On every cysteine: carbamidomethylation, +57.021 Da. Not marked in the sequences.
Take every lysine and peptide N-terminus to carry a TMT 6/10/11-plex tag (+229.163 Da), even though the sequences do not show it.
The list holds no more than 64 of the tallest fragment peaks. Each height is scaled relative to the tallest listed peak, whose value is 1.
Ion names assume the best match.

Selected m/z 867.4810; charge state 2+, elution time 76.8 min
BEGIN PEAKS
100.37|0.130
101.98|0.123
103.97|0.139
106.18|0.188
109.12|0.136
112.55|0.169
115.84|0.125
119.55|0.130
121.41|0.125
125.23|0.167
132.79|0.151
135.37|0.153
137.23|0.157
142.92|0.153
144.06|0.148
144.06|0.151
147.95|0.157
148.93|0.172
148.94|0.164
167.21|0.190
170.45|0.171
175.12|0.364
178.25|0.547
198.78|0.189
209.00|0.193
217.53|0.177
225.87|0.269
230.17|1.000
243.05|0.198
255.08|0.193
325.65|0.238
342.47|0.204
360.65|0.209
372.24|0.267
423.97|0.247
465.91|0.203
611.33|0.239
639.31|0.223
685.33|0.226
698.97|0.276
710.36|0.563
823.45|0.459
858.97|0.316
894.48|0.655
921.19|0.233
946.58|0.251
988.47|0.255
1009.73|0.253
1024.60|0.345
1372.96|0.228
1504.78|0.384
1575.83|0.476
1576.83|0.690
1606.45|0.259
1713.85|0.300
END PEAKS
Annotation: y1 (175.12), intact tag (230.17), b4 (710.36), b5 (823.45), precursor-NH3++ (858.97), b6 (894.48), y9 (1024.60)
Ranking:
* YSTELAHSINTIR, probability 0.90
Mods: only the fixed ones | Calculated mass: 1732.9311 Da | Mass error: +9.4 ppm | Intensity explained: 26% | Cleavages seen: 4 of 12 | From protein: Glutamine synthetase catalytic region (Dhaf_1327, B8G265) | Protein positions: 593-605 | Neutral mass: 1732.947 Da | Order not fixed by the main ion series: Y1-E4, H7-I12

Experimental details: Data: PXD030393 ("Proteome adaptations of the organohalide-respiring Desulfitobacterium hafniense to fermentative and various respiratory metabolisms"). Source organism: Desulfitobacterium hafniense DCB-2. Experimental condition: strain: DCB-2; material: cells; extract: OFF-Gel peptide fraction; fraction: 10. Digested with trypsin. Fragmentation by HCD; spectra measured on Orbitrap Fusion Lumos.